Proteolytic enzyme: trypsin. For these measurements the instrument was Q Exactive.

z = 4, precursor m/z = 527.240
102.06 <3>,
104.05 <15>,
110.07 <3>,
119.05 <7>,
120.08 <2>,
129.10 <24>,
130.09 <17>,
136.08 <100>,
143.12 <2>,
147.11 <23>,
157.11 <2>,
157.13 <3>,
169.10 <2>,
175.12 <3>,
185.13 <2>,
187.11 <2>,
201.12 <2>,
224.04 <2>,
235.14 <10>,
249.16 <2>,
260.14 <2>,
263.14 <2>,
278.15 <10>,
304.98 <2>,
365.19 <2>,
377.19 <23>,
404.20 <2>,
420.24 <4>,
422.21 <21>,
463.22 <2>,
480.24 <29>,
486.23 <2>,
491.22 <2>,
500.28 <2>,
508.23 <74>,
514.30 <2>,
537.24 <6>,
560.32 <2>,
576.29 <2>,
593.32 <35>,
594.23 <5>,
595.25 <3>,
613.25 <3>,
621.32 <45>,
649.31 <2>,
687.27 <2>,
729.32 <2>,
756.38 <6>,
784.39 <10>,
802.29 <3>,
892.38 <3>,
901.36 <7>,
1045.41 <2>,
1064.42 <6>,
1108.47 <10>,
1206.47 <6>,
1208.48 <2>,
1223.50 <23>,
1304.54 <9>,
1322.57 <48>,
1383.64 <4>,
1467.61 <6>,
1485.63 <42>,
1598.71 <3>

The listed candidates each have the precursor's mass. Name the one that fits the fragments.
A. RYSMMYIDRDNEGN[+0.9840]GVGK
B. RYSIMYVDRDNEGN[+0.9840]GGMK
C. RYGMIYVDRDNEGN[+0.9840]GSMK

C, RYGMIYVDRDNEGN[+0.9840]GSMK.

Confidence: 0.98
What each peak is: y1 147.11 | y2 278.15 | y3 365.19 | y4 422.21 | y5 537.24 | y10 1108.47 | y11 1223.50 | y12 1322.57 | y13 1485.63 | y14 1598.71 | b3 377.19 | b4 508.23 | b5 621.32 | b6 784.39 | b11 1383.64 | y1-H2O 129.10 | y1-NH3 130.09 | y2-H2O 260.14 | y4-H2O 404.20 | y11-NH3 1206.47 | y13-H2O 1467.61 | a4 480.24 | a5 593.32 | a6 756.38 | internal YV-CO 235.14 | internal YV 263.14 | internal VDRD 486.23 | immonium E 102.06 | immonium M 104.05 | immonium Y 136.08